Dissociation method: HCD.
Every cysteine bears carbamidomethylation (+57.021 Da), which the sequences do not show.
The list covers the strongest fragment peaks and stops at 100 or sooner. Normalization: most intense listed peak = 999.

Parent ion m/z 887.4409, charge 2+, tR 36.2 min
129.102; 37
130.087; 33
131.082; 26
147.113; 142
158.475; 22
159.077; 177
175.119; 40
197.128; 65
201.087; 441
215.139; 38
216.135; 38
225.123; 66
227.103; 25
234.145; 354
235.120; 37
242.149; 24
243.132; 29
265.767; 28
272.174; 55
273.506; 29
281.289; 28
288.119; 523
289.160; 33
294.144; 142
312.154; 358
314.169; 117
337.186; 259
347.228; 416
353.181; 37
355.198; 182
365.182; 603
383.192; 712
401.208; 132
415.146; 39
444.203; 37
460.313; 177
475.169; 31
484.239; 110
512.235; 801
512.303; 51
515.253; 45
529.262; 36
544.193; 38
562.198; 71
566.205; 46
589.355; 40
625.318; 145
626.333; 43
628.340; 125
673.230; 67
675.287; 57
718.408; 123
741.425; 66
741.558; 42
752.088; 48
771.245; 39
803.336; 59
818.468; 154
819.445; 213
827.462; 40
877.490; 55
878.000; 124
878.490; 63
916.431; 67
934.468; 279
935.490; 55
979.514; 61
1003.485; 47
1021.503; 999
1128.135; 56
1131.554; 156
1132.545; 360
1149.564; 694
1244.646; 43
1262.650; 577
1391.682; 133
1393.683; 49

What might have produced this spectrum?
(-17.03)-QLSAELQSDTEEILSK 99%

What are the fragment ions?
1021.503 -> y9 | 512.235 -> b5 | 383.192 -> b4 | 1149.564 -> y10 | 365.182 -> b4-H2O | 1262.650 -> y11 | 288.119 -> SAE internal | 201.087 -> AE internal | 347.228 -> y3 | 1132.545 -> y10-NH3 | 312.154 -> b3 | 234.145 -> y2 | 934.468 -> y8 | 819.445 -> y7 | 355.198 -> a4 | 460.313 -> y4 | 159.077 -> SA internal | 1131.554 -> y10-H2O | 625.318 -> b6 | 294.144 -> b3-H2O | 147.113 -> y1 | 1391.682 -> y12 | 314.169 -> AEL internal | 484.239 -> a5 | 225.123 -> b2 | 197.128 -> a2 | 1003.485 -> y9-H2O | 1244.646 -> y11-H2O | 589.355 -> y5 | 215.139 -> EL-CO internal | 216.135 -> y2-H2O | 129.102 -> y1-H2O | 130.087 -> y1-NH3 | 475.169 -> DTEE internal | 243.132 -> EL internal | 131.082 -> SA-CO internal | 242.149 -> LQ internal

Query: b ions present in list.
b2, b3, b4, b5 and b6.

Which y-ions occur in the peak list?
y1, y2, y3, y4, y5, y7, y8, y9, y10, y11 and y12.